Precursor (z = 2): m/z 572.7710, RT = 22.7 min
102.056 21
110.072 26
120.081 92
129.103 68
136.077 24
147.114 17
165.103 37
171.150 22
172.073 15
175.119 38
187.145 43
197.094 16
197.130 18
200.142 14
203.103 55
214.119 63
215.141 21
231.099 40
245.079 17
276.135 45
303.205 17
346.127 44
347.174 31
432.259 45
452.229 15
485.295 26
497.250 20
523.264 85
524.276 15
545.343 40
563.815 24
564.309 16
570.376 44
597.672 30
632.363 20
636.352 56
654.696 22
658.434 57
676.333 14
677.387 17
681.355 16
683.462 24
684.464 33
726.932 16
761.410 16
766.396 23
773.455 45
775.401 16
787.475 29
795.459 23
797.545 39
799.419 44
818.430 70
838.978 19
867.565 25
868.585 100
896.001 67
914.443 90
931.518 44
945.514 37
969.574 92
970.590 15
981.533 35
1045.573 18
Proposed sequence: TEDYISGRFG
Estimated probability: 90%
Modified residues: none
Share of listed intensity explained: 24%
Cleavages seen: 4 of 9
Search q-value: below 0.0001
Protein: Phosphate import ATP-binding protein PstB (DEACI_2457, A0A8S0W3K6)
Organism: Acididesulfobacillus acetoxydans
Order not fixed by the main ion series: T1-E2, S6-G10
Peaks accounted for:
m/z 523.264: y5
m/z 636.352: y6
m/z 799.419: y7
m/z 914.443: y8
m/z 231.099: b2
m/z 346.127: b3
m/z 203.103: a2
m/z 102.056: immonium E
m/z 120.081: immonium F
m/z 136.077: immonium Y
Probable co-eluting peptide: VNLGETLDVGK (2+), giving y1 147.114, b2 214.119, y3 303.205, y6 632.363, y7 761.410, y8 818.430, y9 931.518

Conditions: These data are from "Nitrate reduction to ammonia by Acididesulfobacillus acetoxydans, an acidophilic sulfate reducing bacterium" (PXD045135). Taxonomy: Acididesulfobacillus acetoxydans. Recorded for this sample: strain: DSM 29876; material: cells; medium: anoxic basal medium with glycerol and yeast extract; time: mid-exponential phase; treatment: sulfate as electron acceptor (20 mM sulfate). Proteins were proteolysed with trypsin. How were the spectra acquired? On Orbitrap Exploris 480, using HCD.